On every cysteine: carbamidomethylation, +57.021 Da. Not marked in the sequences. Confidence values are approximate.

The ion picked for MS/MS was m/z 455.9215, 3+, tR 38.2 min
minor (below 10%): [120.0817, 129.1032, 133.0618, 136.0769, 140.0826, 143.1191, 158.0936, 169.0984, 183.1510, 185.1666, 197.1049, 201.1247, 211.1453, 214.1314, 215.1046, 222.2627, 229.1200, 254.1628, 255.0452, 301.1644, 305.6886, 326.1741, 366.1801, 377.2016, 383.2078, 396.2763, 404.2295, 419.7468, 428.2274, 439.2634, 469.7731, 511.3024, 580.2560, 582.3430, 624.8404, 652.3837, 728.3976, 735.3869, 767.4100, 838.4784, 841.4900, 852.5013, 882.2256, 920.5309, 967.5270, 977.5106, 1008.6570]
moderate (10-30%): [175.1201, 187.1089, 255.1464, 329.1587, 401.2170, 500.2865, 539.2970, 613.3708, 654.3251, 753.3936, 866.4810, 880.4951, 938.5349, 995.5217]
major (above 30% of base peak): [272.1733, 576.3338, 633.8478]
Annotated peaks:
- 175.12: y1
- 272.17: y2
- 401.22: y3
- 500.29: y4
- 613.37: y5
- 728.40: y6
- 841.49: y7
- 938.53: y8
- 469.77: y8(2+)
- 576.33: y10(2+)
- 633.85: y11(2+)
- 215.10: b2
- 428.23: b4
- 753.39: b7
- 377.20: b7(2+)
- 866.48: b8
- 158.09: y1-17
- 254.16: y2-18
- 255.15: y2-17
- 383.21: y3-18
- 920.53: y8-18
- 624.84: y11-18(2+)
- 735.39: b7-18
- 187.11: a2
- 838.48: a8
- 183.15: int(PL-28)
- 201.12: int(LD-28)
- 211.15: int(PL)
- 214.13: int(GR)
- 229.12: int(LD)
- 326.17: int(PLD)
- 329.16: int(N[+0.9840]GR)
Peptide call: VN[+0.9840]GRPLDLVEPR (prob. 99%)
Monoisotopic mass: 1364.7412 Da; Mass error: +1.1 ppm; Bond coverage: 10 of 11; Source protein: Small ribosomal subunit protein uS9 (LOC113500369, A0A7E5W8Z9); Location: 46-57; Species: Trichoplusia ni; Precursor neutral mass: 1364.743 Da

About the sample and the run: The sample material stems from Trichoplusia ni. The sample: strain: High Five cells; material: purified recombinant human UBR4/KCMF1/CALM1 complex with copurified insect proteins; extract: HisTrap affinity and size-exclusion purification. Enzyme: trypsin. Spectra were acquired by HCD fragmentation; the instrument was Orbitrap Exploris 480.